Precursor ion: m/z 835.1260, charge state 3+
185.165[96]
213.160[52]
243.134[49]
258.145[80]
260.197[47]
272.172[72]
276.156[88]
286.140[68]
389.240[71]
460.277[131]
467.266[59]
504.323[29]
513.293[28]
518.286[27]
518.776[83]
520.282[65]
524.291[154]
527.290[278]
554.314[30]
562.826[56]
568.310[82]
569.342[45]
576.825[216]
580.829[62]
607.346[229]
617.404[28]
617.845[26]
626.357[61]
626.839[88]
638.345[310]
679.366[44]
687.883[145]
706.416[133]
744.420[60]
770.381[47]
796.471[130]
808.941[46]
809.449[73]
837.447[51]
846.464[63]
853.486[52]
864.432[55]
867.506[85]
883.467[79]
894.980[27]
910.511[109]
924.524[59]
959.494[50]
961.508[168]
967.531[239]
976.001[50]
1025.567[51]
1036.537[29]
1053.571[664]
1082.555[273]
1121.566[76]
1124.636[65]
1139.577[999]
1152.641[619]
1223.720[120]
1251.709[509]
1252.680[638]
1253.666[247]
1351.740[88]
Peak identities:
mz,ion
276.16,y2 +EK
389.24,y3 +L
460.28,y4 +A
607.35,y5 +F
706.42,y6 +V
853.49,y7 +F
910.51,y8 +G
967.53,y9 +G
1082.56,y10 +D
1139.58,y11 +G
626.84,y12 2+ +I
1351.74,y13 +V
569.34,b5
796.47,b7 +LN
867.51,b8 +A
924.52,b9 +G
1053.57,b10 +E
527.29,b10 2+
1152.64,b11 +V
576.83,b11 2+
1251.71,b12 +V
626.36,b12 2+
258.15,y2-H2O
1121.57,y11-H2O
959.49,y19-NH3 2+
1036.54,b10-NH3
518.29,b10-H2O 2+
518.78,b10-NH3 2+
568.31,b11-NH3 2+
617.85,b12-NH3 2+
1223.72,a12
185.17,VI-CO internal
213.16,VI internal
243.13,LE internal
286.14,GEV internal
Interpretation: GILERLNAGEVVIGDGGFVFALEK [99%]
Chemical formula: C114H183N29O34
Precursor mass error: +3.2 ppm
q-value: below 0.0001
Neutral mass: 2502.356 Da
Stretches of unproven order: G1-R5, L6-N7, E23-K24

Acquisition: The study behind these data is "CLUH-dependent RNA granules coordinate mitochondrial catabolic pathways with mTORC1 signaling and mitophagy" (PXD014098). The sample originates from Mus musculus. The sample: material: primary hepatocytes; genotype: liver-specific Cluh knockout. The proteins had been digested by trypsin. Spectra were recorded on Q Exactive using HCD fragmentation.